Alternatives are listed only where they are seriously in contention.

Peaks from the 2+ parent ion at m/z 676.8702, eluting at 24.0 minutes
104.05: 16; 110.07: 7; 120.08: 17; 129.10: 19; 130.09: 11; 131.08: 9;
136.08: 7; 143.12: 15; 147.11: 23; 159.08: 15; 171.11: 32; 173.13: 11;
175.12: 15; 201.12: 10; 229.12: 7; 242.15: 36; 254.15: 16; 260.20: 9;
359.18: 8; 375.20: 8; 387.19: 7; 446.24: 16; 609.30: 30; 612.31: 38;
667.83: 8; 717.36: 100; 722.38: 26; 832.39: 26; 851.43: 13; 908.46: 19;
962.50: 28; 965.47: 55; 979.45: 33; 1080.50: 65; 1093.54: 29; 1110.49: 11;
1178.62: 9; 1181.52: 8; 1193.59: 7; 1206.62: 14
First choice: IFRDVTTEMIK
Match confidence: 0.90
Modified residues: none; Elemental formula: C60H101N15O18S; Calculated mass: 1351.7170 Da; Precursor mass error: +6.6 ppm; Intensity explained: 23%; From protein: Phosphate-specific transport system accessory protein PhoU (phoU, A0A4P6HNI4); Neutral mass: 1351.726 Da; Stretches of unproven order: I1-V5, T6-E8
Identified fragments:
104.05 → imm. M
120.08 → imm. F
129.10 → y1-H2O
130.09 → y1-NH3
147.11 → y1
260.20 → y2
722.38 → y6
962.50 → b8
1093.54 → b9
1206.62 → b10

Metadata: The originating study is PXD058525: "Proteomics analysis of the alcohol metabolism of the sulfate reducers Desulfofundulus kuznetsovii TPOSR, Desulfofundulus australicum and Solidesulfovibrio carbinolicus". Recorded for this sample: material: cells; genotype: wild type; treatment: electron donor: methanol; dose: 20 mM; medium: sulfate basal medium with cobalt and vitamin B12; time: mid-exponential phase. Enzyme used for proteolysis: trypsin. Run on Orbitrap Exploris 480, fragmented with HCD.